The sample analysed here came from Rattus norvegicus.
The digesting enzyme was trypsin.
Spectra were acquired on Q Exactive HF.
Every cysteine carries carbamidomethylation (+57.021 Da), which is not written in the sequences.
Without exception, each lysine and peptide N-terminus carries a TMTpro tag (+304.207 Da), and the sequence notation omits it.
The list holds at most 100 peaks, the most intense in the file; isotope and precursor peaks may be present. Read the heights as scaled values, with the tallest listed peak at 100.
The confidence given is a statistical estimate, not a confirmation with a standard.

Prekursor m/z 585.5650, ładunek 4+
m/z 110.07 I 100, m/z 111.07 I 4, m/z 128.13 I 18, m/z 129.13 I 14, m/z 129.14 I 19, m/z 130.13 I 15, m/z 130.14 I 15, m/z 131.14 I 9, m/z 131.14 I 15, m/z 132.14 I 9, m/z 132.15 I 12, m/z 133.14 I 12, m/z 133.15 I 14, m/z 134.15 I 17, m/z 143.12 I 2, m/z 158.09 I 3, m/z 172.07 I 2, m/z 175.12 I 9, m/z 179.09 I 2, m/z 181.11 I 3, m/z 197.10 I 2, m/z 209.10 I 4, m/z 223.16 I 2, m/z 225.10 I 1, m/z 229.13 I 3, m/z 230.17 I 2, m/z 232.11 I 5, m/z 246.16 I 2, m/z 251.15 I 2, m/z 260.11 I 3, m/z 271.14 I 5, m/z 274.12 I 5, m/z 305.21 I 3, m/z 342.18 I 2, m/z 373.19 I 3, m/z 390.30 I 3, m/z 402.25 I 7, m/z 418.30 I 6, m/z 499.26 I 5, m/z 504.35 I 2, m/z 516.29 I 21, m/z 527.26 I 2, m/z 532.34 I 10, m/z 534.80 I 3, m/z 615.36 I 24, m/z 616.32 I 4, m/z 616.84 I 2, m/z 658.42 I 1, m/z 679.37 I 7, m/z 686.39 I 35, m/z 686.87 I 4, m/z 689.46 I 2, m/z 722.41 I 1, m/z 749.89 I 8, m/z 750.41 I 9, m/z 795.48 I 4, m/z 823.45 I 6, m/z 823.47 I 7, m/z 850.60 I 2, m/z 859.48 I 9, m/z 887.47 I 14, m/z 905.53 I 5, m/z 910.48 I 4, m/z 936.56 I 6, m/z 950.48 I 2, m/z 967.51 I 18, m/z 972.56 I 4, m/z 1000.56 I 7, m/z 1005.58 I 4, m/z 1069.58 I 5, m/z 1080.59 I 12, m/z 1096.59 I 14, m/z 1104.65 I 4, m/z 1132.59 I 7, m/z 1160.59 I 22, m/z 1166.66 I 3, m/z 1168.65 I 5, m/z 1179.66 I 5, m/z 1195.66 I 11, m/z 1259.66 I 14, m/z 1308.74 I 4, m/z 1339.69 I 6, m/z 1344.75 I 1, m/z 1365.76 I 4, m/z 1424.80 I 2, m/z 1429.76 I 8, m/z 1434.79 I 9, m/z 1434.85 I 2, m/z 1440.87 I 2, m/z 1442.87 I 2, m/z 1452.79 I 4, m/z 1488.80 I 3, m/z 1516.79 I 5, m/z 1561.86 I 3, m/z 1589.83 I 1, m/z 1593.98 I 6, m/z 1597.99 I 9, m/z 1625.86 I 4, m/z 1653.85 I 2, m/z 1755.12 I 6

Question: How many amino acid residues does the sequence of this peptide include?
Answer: The peptide is 19 residues long.

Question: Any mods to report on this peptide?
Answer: Yes. On the peptide: oxidation on M3.

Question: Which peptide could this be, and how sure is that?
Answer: INM(+15.99)AHLCVIGSHAVNGVAR, 99%

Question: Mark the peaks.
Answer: y1 175.12, y2 246.16, y4 402.25, y5 516.29, y6 615.36, y7 686.39, y8 823.45, y9 910.48, y10 967.51, y11 1080.59, y12 1179.66, y13 1339.69, y15 1589.83, b1 418.30, b2 532.34, b3 679.37, b4 750.41, b5 887.47, b6 1000.56, b7 1160.59, b8 1259.66, b9 2+ 686.87, b10 1429.76, b11 1516.79, b12 1653.85, y1-NH3 158.09, y2-NH3 229.13, y5-NH3 499.26, y10-NH3 950.48, b5-CH4SO 823.47, b6-CH4SO 936.56, b7-CH4SO 1096.59, b8-CH4SO 1195.66, b9-CH4SO 1308.74, b10-CH4SO 1365.76, b11-CH4SO 1452.79, b11-H2O 2+ 749.89, a1 390.30, a2 504.35, a4 722.41, a5 859.48, a6 972.56, a7 1132.59, a11 1488.80, a12 1625.86, int NG 172.07, int AH-CO 181.11, int SH-CO 197.10, int AH 209.10, int HL-CO 223.16, int SH 225.10, int CV-CO 232.11, int HL 251.15, int CV 260.11, int VNG 271.14, int LC 274.12, int AVNG 342.18, int LCV 373.19, imm H 110.07, cleaved tag 305.21, reporter ion 128.13, reporter ion 129.13, reporter ion 129.14, reporter ion 130.13, reporter ion 130.14, reporter ion 131.14, reporter ion 131.14, reporter ion 132.14, reporter ion 132.15, reporter ion 133.14, reporter ion 133.15, reporter ion 134.15, imm H M+1 111.07

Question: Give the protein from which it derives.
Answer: Glycogen phosphorylase, brain form (Pygb, P53534), residues 440 to 458.

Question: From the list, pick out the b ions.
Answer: b1, b2, b3, b4, b5, b6, b7, b8, b9, b10, b11 and b12.